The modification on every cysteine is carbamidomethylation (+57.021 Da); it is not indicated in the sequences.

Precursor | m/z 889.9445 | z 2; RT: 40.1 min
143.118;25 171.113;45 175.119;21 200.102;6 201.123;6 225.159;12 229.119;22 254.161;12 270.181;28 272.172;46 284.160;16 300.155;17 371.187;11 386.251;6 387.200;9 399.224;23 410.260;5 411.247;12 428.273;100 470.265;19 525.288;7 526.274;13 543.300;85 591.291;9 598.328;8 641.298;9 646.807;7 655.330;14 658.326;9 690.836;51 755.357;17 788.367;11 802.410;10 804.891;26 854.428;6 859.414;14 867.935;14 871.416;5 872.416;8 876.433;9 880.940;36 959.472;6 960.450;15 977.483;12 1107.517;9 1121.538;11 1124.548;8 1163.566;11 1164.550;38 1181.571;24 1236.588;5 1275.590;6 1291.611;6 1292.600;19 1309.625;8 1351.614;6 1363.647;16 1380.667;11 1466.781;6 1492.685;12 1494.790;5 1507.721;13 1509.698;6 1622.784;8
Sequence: AVVEAQGFTAFDDRPR
Chance of being right: 99%
Could also be: nothing close
Modified residues: none
Molecular formula: C78H119N23O25
Theoretical neutral mass: 1777.8747 Da
Precursor error: -0.2 ppm
Bond coverage: 14 of 15
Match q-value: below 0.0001
Source protein: TfxG-like immunity protein against TfxA-like peptides (FRAAL3947, Q0RIS6)
Protein positions: 153-168
Measured neutral mass: 1777.874 Da
Fragment assignments: y3 = 428.273; y4 = 543.300; y12 2+ = 690.836; y2 = 272.172; b2 = 171.113; y10-NH3 = 1164.550; precursor-H2O 2+ = 880.940; b3 = 270.181; y14 2+ = 804.891; a2 = 143.118; y10 = 1181.571; b4 = 399.224; VE internal = 229.119; y1 = 175.119; b5 = 470.265; y11-NH3 = 1292.600; VEA internal = 300.155; y13 2+ = 755.357; y12-NH3 = 1363.647; y8-NH3 = 960.450; b14 = 1507.721; y4-NH3 = 526.274; y8 = 977.483; y13-NH3 = 1492.685; y3-NH3 = 411.247; y2-H2O = 254.161; y6-NH3 = 788.367; y12 = 1380.667; y10-H2O = 1163.566; b8 = 802.410; y7 = 876.433; y9-NH3 = 1107.517; y5-NH3 = 641.298; y10 2+ = 591.291; y5 = 658.326; y11 = 1309.625; y9 = 1124.548; y4-H2O = 525.288; y11-NH3 2+ = 646.807; y13 = 1509.698; b13 = 1351.614; AQ internal = 200.102; y15 2+ = 854.428; y8-H2O = 959.472; y11-H2O = 1291.611; VE-CO internal = 201.123; y3-H2O = 410.260; b12 = 1236.588

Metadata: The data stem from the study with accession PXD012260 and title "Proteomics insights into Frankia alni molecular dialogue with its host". Sampled organism(s): Frankia alni ACN14a. The sample: strain: ACN14a. The protein sample was treated with trypsin for digestion. Data were collected on Q Exactive.